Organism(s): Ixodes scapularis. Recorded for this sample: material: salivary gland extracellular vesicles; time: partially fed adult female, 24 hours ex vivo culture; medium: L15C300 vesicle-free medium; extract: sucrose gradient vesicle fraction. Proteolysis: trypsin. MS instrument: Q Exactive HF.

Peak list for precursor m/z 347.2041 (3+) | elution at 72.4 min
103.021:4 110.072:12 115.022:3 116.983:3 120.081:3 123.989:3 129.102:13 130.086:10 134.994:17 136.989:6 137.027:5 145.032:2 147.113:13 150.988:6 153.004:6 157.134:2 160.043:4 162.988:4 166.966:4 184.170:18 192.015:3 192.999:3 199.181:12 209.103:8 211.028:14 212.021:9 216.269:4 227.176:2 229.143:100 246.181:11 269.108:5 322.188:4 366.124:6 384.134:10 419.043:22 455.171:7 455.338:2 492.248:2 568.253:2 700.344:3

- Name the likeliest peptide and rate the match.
  LLLAHMDVK, 99%

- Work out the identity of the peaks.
  Imm-H 110.072
y1-H2O 129.102
y1-NH3 130.086
y1 147.113
a2 199.181
b2 227.176
y2 246.181
y4 492.248
y6 700.344